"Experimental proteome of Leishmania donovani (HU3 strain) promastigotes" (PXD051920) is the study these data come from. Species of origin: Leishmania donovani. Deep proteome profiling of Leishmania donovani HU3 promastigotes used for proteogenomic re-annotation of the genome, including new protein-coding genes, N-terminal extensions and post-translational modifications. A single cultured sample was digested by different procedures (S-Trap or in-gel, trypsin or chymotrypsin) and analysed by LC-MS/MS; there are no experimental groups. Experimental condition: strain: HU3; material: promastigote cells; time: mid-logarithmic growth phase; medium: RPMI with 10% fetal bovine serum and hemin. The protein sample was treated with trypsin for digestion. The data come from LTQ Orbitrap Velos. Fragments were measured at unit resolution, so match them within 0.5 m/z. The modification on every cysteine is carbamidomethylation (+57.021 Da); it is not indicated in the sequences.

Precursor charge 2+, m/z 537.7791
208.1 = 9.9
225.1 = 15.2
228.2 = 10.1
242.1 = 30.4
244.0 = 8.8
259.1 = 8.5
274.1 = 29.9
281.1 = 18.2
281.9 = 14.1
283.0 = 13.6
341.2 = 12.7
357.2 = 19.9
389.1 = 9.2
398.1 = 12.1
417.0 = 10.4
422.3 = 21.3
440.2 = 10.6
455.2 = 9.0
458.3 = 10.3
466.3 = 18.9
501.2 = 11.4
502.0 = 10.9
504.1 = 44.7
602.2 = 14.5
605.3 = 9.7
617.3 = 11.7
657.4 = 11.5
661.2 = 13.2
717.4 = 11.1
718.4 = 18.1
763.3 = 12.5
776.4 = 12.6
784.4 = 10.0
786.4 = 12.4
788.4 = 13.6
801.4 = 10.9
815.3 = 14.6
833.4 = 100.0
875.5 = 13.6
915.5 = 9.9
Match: LQDTLDDVR 99%
Mods: none | Elemental formula: C44H75N13O18 | Intensity explained: 49% | Bonds covered: 6 of 8 | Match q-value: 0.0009 | Neutral mass: 1073.544 Da | Order taken from the database: L1-Q2, V8-R9
Labelled peaks: 225.1 is b2-NH3, 242.1 is b2, 274.1 is y2, 357.2 is b3, 389.1 is y3, 440.2 is b4-H2O, 458.3 is b4, 504.1 is y4, 617.3 is y5, 718.4 is y6, 784.4 is b7-NH3, 801.4 is b7, 833.4 is y7